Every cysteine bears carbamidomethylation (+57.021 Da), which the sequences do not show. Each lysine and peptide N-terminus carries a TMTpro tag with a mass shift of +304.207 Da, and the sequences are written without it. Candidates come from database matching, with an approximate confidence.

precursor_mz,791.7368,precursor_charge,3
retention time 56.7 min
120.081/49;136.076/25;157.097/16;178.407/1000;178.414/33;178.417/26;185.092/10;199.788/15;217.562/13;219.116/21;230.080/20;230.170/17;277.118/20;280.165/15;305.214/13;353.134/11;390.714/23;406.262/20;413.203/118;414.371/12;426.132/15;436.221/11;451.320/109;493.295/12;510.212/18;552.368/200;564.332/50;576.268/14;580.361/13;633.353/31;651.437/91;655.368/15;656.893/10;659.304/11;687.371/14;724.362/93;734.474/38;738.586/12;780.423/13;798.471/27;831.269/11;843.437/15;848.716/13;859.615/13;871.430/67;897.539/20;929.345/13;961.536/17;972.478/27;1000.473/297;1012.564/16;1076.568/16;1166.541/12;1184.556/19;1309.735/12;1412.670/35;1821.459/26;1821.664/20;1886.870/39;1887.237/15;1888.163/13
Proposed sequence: TSACFEPSLDYM(ox)VTK [0.99]
Modifications: oxidation on M12
Theoretical neutral mass: 2372.1889 Da
Mass error: -0.1 ppm
Explained intensity: 49%
From protein: Carbamoyl-phosphate synthase [ammonia], mitochondrial (CPS1, P31327)
Residues: 758-772
Observed mass: 2372.189 Da
Residues whose order the peaks leave open: P7-S8
Matched peaks:
ion	m/z
imm F	120.081
imm Y	136.076
cleaved tag	305.214
b1	406.262
int PSLD	413.203
int DYM(ox)	426.132
y1	451.320
b2	493.295
y2	552.368
b3	564.332
int PSLDY	576.268
y3	651.437
y9-CH4SO(2+)	655.368
y9(2+)	687.371
b4	724.362
y4-CH4SO	734.474
y4	798.471
a5	843.437
b5	871.430
y5-CH4SO	897.539
y5	961.536
a6	972.478
b6	1000.473
y6-CH4SO	1012.564
y6	1076.568
b8-H2O	1166.541
b8	1184.556
y9-CH4SO	1309.735
b10	1412.670

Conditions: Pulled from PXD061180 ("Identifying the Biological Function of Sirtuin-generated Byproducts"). The specimen is from Homo sapiens. enzyme=trypsin. The measurements used Orbitrap Fusion Lumos as the mass spectrometer and HCD for fragmentation.